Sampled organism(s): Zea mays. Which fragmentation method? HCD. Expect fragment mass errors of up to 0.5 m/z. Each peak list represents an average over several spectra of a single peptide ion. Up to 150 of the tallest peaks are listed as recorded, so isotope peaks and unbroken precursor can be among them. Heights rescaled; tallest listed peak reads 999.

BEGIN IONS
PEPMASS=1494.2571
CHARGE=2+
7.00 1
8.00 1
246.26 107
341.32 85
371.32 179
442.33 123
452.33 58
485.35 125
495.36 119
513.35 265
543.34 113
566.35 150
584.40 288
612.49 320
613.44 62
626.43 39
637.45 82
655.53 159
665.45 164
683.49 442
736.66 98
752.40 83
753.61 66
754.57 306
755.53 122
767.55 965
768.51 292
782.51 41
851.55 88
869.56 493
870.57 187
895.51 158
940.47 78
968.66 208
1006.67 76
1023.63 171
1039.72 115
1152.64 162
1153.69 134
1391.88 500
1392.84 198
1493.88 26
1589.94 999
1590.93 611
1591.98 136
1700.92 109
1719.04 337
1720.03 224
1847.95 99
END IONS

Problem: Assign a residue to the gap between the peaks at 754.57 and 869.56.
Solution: The separation is 114.99, consistent with aspartate (D) at residue mass 115.03.

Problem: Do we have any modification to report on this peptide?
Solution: The answer is no.

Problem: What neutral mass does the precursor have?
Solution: Evaluating 2 × (m/z − 1.00728) gives 2986.500 Da.

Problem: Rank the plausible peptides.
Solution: {"TAVVVAAAADVATEEPTPAAEQQPQPAGAAR": "99%"}

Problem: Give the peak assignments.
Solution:
y2 246.26
b4 371.32
a5 442.33
b5-H2O 452.33
a6 513.35
a7 584.40
b7 612.49
b7+i 613.44
a8 655.53
b8-H2O 665.45
b8 683.49
b9-H2O 736.66
b9 754.57
b9+i 755.53
y8 767.55
y8+i 768.51
b10-H2O 851.55
b10 869.56
b10+i 870.57
y9 895.51
a11 940.47
b11 968.66
y10-NH3 1006.67
y10 1023.63
b12 1039.72
y11 1152.64
y11+i 1153.69
y14 1391.88
y14+i 1392.84
y16 1589.94
y16+i 1590.93
y17-H2O 1700.92
y17 1719.04
y17+i 1720.03
y18 1847.95

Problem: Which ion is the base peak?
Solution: Ion: y16. m/z: 1589.94. Corresponds to the last 16 residues (PTPAAEQQPQPAGAAR), charge 1+.